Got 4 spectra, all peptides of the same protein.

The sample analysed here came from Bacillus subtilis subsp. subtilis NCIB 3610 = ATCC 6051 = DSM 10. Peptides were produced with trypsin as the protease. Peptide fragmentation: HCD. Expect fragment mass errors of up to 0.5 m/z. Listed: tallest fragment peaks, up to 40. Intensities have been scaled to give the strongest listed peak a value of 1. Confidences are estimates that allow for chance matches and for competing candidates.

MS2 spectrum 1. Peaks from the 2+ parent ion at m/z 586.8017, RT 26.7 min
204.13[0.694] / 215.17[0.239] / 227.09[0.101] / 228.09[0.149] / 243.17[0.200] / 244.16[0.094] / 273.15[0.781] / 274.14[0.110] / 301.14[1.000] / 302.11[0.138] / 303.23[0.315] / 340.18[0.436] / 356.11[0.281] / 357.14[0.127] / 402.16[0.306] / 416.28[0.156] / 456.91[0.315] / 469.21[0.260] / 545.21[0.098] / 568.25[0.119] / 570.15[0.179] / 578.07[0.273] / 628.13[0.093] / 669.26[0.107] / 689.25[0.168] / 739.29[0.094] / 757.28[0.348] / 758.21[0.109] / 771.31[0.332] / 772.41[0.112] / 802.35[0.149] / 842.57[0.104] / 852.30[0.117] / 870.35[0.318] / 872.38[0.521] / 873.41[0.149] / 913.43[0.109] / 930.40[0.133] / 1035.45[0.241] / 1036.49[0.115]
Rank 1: HYTPEELVGK
Estimated confidence: secure
Annotation:
* 204.13 = y2
* 273.15 = a2
* 301.14 = b2
* 303.23 = y3
* 402.16 = b3
* 416.28 = y4
* 545.21 = y5
* 578.07 = prec-H2O++
* 628.13 = b5
* 739.29 = b6-H2O
* 757.28 = b6
* 758.21 = b6 isotope
* 771.31 = y7
* 772.41 = y7 isotope
* 852.30 = b7-H2O
* 870.35 = b7
* 872.38 = y8
* 873.41 = y8 isotope
* 1035.45 = y9
* 1036.49 = y9 isotope

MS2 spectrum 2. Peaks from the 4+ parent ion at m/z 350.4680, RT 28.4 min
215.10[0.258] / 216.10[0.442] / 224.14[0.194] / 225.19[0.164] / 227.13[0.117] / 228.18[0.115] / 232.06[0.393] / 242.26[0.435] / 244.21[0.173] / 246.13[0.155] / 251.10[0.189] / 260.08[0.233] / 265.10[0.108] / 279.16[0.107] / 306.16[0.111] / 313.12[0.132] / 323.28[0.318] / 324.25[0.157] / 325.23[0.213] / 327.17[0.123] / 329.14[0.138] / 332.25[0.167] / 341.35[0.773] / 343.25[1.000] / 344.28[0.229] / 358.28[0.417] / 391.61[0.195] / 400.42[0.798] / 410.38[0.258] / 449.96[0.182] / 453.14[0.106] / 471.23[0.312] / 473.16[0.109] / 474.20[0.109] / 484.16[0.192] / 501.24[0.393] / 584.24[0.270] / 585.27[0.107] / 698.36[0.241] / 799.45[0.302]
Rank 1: KLVC[Carbamidomethyl]VTNLKPVK
Estimated confidence: secure
Annotation:
* 224.14 = b2-H2O
* 242.26 = b2
* 246.13 = y2
* 251.10 = b4++
* 313.12 = a3
* 323.28 = b3-H2O
* 325.23 = y3-H2O
* 341.35 = b3
* 343.25 = y3
* 400.42 = y7++
* 449.96 = y8++
* 471.23 = y4
* 484.16 = b4-NH3
* 501.24 = b4
* 584.24 = y5
* 585.27 = y5 isotope
* 698.36 = y6
* 799.45 = y7

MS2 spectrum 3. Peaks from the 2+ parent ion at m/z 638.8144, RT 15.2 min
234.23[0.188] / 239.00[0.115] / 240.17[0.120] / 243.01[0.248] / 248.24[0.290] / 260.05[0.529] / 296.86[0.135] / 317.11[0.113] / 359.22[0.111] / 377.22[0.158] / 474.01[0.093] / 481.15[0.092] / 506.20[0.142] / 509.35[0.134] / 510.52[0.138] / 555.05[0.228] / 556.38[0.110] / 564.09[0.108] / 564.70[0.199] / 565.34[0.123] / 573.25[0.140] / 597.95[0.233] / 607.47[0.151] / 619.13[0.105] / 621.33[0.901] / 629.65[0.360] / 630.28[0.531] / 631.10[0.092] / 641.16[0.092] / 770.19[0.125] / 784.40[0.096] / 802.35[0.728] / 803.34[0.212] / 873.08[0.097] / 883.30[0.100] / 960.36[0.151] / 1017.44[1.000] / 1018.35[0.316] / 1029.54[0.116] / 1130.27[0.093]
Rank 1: MQGSAPAKEETK
Estimated confidence: secure
Annotation:
* 243.01 = b2-NH3
* 248.24 = y2
* 260.05 = b2
* 317.11 = b3
* 359.22 = y3-H2O
* 377.22 = y3
* 506.20 = y4
* 509.35 = y10++
* 573.25 = y11++
* 629.65 = prec-H2O++
* 784.40 = y7-H2O
* 802.35 = y7
* 803.34 = y7 isotope
* 883.30 = b9-NH3
* 960.36 = y9
* 1017.44 = y10
* 1018.35 = y10 isotope
* 1029.54 = b10

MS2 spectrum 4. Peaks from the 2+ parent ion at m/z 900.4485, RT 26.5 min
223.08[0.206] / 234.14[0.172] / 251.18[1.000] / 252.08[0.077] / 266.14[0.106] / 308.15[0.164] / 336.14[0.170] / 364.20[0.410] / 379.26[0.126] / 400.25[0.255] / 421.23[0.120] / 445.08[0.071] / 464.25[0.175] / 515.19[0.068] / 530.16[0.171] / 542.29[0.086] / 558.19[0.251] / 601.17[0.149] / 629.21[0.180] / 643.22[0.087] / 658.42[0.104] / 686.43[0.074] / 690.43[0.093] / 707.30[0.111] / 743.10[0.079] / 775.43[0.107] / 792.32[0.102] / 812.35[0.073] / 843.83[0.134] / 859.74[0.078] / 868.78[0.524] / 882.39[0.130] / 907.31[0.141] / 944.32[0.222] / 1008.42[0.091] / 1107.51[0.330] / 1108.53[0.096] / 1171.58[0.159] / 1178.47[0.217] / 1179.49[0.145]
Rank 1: LHIGHAYTTVAGDAM[Oxidation]AR
Estimated confidence: secure
Annotation:
* 223.08 = a2
* 251.18 = b2
* 336.14 = a3
* 364.20 = b3
* 421.23 = b4
* 445.08 = y9-H2O++
* 464.25 = y4
* 530.16 = a5
* 558.19 = b5
* 629.21 = b6
* 707.30 = y7
* 775.43 = y15++ or b7-NH3
* 792.32 = b7
* 843.83 = y16++
* 907.31 = y9
* 1008.42 = y10
* 1171.58 = y11

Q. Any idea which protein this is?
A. Methionine--tRNA ligase (metG, P37465).

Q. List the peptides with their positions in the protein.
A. LHIGHAYTTVAGDAMAR (21-37), MQGSAPAKEETK (536-547), HYTPEELVGK (608-617), KLVCVTNLKPVK (618-629).

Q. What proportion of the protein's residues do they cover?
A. Coverage by residue: 51 of 664 (8%).